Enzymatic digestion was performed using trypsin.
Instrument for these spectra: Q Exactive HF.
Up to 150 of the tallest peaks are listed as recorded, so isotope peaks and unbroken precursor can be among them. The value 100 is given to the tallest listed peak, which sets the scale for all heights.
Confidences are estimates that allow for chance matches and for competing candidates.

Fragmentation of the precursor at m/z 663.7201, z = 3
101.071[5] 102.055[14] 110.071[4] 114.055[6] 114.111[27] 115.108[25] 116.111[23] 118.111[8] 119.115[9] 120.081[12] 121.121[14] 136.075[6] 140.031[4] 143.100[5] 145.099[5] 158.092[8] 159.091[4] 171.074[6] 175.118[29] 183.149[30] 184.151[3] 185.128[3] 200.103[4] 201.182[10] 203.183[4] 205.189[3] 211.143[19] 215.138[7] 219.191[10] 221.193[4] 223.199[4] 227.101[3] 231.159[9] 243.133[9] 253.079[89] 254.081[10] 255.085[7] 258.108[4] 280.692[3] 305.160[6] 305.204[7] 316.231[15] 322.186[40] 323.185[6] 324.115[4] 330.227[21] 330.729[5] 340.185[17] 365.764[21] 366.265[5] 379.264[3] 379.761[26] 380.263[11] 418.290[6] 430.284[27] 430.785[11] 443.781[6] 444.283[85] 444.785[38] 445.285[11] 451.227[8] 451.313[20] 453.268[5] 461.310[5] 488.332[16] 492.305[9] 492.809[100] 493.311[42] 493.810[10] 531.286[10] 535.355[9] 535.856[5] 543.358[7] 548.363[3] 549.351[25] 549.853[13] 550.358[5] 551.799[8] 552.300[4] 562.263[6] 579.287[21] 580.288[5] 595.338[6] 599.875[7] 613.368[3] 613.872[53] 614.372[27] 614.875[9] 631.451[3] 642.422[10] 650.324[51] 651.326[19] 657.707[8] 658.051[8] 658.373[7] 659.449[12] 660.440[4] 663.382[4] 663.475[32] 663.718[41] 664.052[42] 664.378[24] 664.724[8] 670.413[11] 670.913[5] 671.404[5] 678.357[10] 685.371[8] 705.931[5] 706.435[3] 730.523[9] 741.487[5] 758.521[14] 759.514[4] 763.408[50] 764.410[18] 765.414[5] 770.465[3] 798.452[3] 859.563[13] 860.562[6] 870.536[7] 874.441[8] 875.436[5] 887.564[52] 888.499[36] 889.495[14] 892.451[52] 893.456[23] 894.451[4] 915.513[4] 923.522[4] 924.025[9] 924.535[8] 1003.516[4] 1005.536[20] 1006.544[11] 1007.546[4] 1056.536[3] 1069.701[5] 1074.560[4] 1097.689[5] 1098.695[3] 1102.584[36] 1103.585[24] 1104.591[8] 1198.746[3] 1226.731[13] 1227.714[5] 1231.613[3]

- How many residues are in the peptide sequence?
  The peptide is 14 residues long.

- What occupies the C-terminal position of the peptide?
  R (arginine).

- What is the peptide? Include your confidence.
  [+304.2054]-RVVVEPLELAQEFR
ID confidence: high

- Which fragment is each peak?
  * 101.07 = immonium Q
* 102.06 = immonium E
* 114.11 = reporter ion
* 115.11 = reporter ion
* 116.11 = reporter ion
* 118.11 = reporter ion
* 119.12 = reporter ion
* 121.12 = reporter ion
* 158.09 = y1-NH3
* 175.12 = y1
* 183.15 = internal PL-CO
* 184.15 = internal PL-CO iso1
* 185.13 = internal LA
* 200.10 = internal AQ
* 211.14 = internal PL
* 215.14 = internal LE-CO
* 227.10 = internal EP
* 231.16 = b1++
* 243.13 = internal LE
* 258.11 = internal QE
* 280.69 = b2++
* 305.16 = y2-NH3
* 322.19 = y2
* 330.23 = b3++
* 330.73 = b3++ iso1
* 340.19 = internal EPL
* 379.76 = b4++
* 380.26 = b4++ iso1
* 444.28 = b5++
* 444.79 = b5++ iso1
* 445.29 = b5++ iso2
* 451.23 = y3
* 453.27 = internal PLEL
* 461.31 = b1
* 492.81 = b6++
* 493.31 = b6++ iso1
* 493.81 = b6++ iso2
* 543.36 = b2-NH3
* 549.35 = b7++
* 549.85 = b7++ iso1
* 550.36 = b7++ iso2
* 551.80 = y9++
* 552.30 = y9++ iso1
* 562.26 = y4-NH3
* 579.29 = y4
* 580.29 = y4 iso1
* 613.87 = b8++
* 614.37 = b8++ iso1
* 614.88 = b8++ iso2
* 631.45 = a3
* 642.42 = b3-NH3
* 650.32 = y5
* 651.33 = y5 iso1
* 657.71 = precursor-H2O+++
* 659.45 = b3
* 663.72 = precursor+++
* 664.05 = precursor+++ iso1
* 670.41 = b9++
* 670.91 = b9++ iso1
* 705.93 = b10++
* 706.44 = b10++ iso1
* 730.52 = a4
* 741.49 = b4-NH3
* 758.52 = b4
* 763.41 = y6
* 764.41 = y6 iso1
* 765.41 = y6 iso2
* 859.56 = a5
* 860.56 = a5 iso1
* 870.54 = b5-NH3
* 874.44 = y7-H2O
* 887.56 = b5
* 892.45 = y7
* 893.46 = y7 iso1
* 894.45 = y7 iso2
* 1005.54 = y8
* 1006.54 = y8 iso1
* 1007.55 = y8 iso2
* 1069.70 = a7
* 1097.69 = b7
* 1098.70 = b7 iso1
* 1102.58 = y9
* 1103.59 = y9 iso1
* 1104.59 = y9 iso2
* 1198.75 = a8
* 1226.73 = b8
* 1231.61 = y10

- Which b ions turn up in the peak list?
  b1, b2, b3, b4, b5, b6, b7, b8, b9 and b10.

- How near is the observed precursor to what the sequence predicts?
  The m/z should be 663.7193 in theory, so the error is +1.2 ppm.

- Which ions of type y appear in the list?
  y1, y2, y3, y4, y5, y6, y7, y8, y9 and y10.